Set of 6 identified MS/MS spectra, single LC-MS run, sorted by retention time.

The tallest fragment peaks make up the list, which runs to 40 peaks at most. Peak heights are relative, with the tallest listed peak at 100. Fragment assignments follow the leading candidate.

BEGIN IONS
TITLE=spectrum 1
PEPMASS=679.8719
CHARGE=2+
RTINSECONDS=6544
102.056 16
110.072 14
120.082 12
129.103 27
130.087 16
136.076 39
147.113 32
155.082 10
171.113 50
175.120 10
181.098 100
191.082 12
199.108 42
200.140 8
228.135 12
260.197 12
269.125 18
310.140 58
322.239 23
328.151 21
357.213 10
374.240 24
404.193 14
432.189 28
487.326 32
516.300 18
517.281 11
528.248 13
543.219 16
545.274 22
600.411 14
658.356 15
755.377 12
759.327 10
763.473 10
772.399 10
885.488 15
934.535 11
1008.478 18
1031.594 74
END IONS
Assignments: y1 = 147.113, y2 = 260.197, y3 = 374.240, y4 = 487.326, y5 = 600.411, y6 = 763.473, y8 = 934.535, y9 = 1031.594, y9^2+ = 516.300, b2 = 199.108, b3 = 328.151, b7 = 759.327, y1-18 = 129.103, y1-17 = 130.087, y3-17 = 357.213, b2-18 = 181.098, b3-18 = 310.140, a2 = 171.113, int(PG) = 155.082, int(IN-28) = 200.140, int(IN) = 228.135, int(PGN) = 269.125, int(PGNY) = 432.189, int(PGNYI) = 545.274, int(PGNYII) = 658.356, imm E = 102.056, imm Y = 136.076
Putative peptide: PTEPGNYIINIK
Chance of being right: 0.99
Formula: C62H99N15O19; Precursor error: +3.7 ppm; Observed mass: 1357.729 Da

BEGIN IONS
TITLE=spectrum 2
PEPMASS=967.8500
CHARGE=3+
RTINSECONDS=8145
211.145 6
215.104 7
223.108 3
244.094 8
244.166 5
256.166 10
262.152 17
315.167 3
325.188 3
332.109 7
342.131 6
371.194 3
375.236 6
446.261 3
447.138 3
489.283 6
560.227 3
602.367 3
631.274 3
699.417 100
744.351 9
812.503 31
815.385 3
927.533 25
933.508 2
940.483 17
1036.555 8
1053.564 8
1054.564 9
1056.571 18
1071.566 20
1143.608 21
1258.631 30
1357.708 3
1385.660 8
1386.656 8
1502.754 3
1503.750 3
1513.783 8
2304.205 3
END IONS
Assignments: y2 = 262.152, y3 = 375.236, y4 = 489.283, y5 = 602.367, y6 = 699.417, y7 = 812.503, y8 = 927.533, y9 = 1056.571, y10 = 1143.608, y11 = 1258.631, y12 = 1357.708, y14 = 1513.783, int(IP) = 211.145, int(VD) = 215.104, int(GVV) = 256.166, int(NIS) = 315.167, int(PLN) = 325.188, int(DSE) = 332.109, int(GVVD) = 371.194, int(DSED) = 447.138
Putative peptide: ELIPEYLNFIRGVVDSEDLPLNISR
Chance of being right: 0.99
Formula: C131H209N33O41; Precursor error: -0.1 ppm; Observed mass: 2900.528 Da

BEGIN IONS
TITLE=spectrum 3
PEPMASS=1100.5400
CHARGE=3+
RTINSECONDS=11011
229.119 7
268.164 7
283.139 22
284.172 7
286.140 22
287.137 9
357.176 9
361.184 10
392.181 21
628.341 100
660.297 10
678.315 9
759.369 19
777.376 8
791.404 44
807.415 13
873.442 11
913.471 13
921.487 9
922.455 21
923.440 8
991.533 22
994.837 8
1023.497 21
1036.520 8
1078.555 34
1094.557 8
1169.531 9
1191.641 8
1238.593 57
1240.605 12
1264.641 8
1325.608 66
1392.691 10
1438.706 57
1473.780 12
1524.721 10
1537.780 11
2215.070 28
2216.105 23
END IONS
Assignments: y3 = 361.184, y6 = 628.341, y7 = 791.404, y8 = 922.455, y9 = 1023.497, y12 = 1238.593, y13 = 1325.608, y14 = 1438.706, y15 = 1537.780, b12-17^2+ = 759.369, precursor-18^3+ = 1094.557, int(DI) = 229.119, int(PGI) = 268.164, int(GIAD) = 357.176, int(DLY) = 392.181
Putative peptide: (carb)-KC(cam)DIDIRKDLYANNVLSGGTTMYPGIADR
Chance of being right: 0.90
Formula: C140H227N41O47S2; Precursor error: -2.8 ppm; Observed mass: 3298.598 Da

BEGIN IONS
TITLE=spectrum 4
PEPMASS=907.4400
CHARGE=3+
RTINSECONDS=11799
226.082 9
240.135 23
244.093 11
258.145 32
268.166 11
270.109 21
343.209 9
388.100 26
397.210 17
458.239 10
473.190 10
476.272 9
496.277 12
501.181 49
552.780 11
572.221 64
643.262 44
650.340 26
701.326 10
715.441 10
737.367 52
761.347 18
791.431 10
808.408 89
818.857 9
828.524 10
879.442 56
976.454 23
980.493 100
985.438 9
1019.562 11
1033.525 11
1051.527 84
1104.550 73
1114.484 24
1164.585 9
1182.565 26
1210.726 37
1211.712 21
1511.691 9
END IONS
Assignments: y4 = 476.272, y6 = 650.340, y7 = 737.367, y8 = 808.408, y9 = 879.442, y10 = 980.493, y11 = 1051.527, y12 = 1182.565, y2-18 = 258.145, y11-18 = 1033.525, b12-17^2+ = 761.347
Putative peptide: (ac)-KLC(cam)YVALDFEQEMATAASSSSLEK
Chance of being right: 0.90
Formula: C117H186N28O42S2; Precursor error: +9.6 ppm; Observed mass: 2719.298 Da

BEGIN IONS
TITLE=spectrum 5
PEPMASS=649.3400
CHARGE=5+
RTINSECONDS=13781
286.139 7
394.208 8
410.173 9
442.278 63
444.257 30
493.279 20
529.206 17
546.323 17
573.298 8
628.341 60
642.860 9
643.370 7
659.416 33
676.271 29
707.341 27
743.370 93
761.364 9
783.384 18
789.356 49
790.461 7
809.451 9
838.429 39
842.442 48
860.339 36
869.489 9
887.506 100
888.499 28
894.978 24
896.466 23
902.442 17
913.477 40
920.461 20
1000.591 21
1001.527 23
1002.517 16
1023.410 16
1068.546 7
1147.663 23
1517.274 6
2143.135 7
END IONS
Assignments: y5 = 546.323, y6 = 659.416, y7 = 790.461, y8 = 887.506, y8^2+ = 444.257, y9 = 1000.591, y10 = 1147.663, y11^2+ = 642.860, y14^2+ = 838.429, y15^2+ = 894.978, y8-18 = 869.489, int(DFEH) = 529.206
Putative peptide: (ac)-LGNPKSDEMNVKVLDFEHFLPMLQTVAK
Chance of being right: 0.90
Formula: C146H232N36O43S2; Precursor error: +3.7 ppm; Observed mass: 3241.664 Da

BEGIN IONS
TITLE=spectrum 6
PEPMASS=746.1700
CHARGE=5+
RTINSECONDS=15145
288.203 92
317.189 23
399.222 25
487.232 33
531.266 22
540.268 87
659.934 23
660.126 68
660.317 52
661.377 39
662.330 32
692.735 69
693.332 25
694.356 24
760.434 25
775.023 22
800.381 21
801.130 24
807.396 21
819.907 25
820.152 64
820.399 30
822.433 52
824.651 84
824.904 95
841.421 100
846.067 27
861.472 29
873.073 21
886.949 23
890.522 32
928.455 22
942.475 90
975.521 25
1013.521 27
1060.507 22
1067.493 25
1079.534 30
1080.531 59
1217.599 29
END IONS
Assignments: y2 = 288.203, y5 = 694.356, y6 = 841.421, y7 = 942.475, y8 = 1079.534, y8^2+ = 540.268, y12^2+ = 822.433, y13^2+ = 886.949, y16^2+ = 1067.493, y8-18^2+ = 531.266, y10-17^2+ = 693.332
Putative peptide: (ac)-LKYPIEHGIVTNWDDMEKIWHHTFYNELR
Chance of being right: 0.90
Formula: C173H248N44O47S; Precursor error: +1.3 ppm; Observed mass: 3725.814 Da

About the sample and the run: Organism(s): Homo sapiens. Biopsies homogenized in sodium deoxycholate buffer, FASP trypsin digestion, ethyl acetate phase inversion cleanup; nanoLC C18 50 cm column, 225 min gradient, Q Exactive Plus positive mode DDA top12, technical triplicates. Conditions of this sample: material: colon mucosa biopsy (sigmoid); clinical group: healthy control; method: nanoLC C18, Q Exactive Plus, positive DDA, label-free. The fragments were produced by HCD.